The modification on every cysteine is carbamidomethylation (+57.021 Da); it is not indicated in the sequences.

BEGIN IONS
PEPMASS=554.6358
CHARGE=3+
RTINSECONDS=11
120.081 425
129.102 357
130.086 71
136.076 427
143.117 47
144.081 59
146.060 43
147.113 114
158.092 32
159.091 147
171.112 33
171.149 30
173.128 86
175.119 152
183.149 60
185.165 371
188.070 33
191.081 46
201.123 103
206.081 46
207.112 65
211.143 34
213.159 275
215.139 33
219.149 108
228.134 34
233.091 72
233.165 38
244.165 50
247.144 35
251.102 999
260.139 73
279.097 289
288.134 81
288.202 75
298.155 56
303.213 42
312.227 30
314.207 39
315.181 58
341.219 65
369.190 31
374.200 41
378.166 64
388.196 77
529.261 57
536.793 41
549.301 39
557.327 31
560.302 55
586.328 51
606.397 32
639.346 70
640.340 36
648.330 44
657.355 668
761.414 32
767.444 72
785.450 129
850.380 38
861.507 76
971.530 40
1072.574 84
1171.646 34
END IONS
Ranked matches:
- DYVIVTWKPPNTTK (99%)
PTMs: none; Error: +1.9 ppm; Observed mass: 1660.886 Da; Order not shown by the fragments: D1-Y2, P10-T13
Annotated peaks:
a2+: 251.10
y6+: 657.36
imm(Y): 136.08
int. VI-CO: 185.17
y1-H2O+: 129.10
b2+: 279.10
int. VI: 213.16
imm(W): 159.09
y7+: 785.45
y1+: 147.11
int. VT: 201.12
int. VT-CO: 173.13
y9+: 1072.57
int. TW: 288.13
int. TW-CO: 260.14
y7-H2O+: 767.44
y1-NH3+: 130.09
y6-H2O+: 639.35
b3+: 378.17
int. WK: 315.18
y5+: 560.30
y10++: 586.33
y9++: 536.79
y8+: 971.53
int. IVT: 314.21
y10+: 1171.65
int. VIV: 312.23

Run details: Organism of origin: Sus scrofa domesticus. Protease for the digest: trypsin. The mass spectrometer used was Q Exactive, with HCD as the fragmentation method.